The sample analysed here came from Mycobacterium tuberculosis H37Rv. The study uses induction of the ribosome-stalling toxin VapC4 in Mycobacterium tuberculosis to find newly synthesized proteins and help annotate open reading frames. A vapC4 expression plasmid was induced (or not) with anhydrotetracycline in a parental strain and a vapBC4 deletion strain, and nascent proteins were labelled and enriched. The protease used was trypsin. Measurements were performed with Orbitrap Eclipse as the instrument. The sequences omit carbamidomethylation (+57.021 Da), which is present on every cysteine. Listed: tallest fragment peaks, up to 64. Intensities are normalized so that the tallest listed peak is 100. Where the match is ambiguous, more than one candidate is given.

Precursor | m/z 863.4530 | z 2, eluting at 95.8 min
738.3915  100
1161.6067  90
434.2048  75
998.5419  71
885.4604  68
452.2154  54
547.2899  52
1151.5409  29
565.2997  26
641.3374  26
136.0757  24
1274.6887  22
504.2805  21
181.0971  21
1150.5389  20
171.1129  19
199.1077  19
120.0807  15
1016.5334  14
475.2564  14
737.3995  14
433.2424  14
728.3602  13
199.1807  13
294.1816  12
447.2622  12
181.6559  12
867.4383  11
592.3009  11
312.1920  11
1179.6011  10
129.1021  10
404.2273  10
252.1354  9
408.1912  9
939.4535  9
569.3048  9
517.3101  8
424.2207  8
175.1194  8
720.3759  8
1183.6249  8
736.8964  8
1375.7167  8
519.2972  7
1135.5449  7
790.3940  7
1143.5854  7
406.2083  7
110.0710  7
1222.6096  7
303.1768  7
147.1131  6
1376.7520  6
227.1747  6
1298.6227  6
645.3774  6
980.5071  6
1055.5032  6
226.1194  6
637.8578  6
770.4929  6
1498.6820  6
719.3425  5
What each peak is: y1 +K 147.1131, y5 433.2424, y6 +A 504.2805, y7 +H 641.3374, y8 +P 738.3915, y9 +F 885.4604, y10 +I 998.5419, y11 +Y 1161.6067, y12 +L 1274.6887, y14^2 +PT 736.8964, b5 452.2154, b6 +L 565.2997, b7 +Y 728.3602, b16^2 790.3940, y1-H2O 129.1021, y8-H2O 720.3759, y9-H2O 867.4383, y11-H2O 1143.5854, b5-H2O 434.2048, b6-H2O 547.2899, a3 226.1194, a5 424.2207, PT-CO internal 171.1129, PT-H2O internal 181.0971, PT internal 199.1077, PTL-H2O internal 294.1816, PTL internal 312.1920, PTLY internal 475.2564, H immonium 110.0710, F immonium 120.0807, Y immonium 136.0757, y14^2+i 737.3995
Candidate: [Gln->pyro-Glu]-QAAPTLYIFPHAGGTAK, 0.99
Molecular formula: C81H120N20O22
Theoretical neutral mass: 1724.8886 Da
Precursor mass error: +1.6 ppm
Protein: Thioesterase TesA (tesA, P9WQD5)
Neutral mass: 1724.891 Da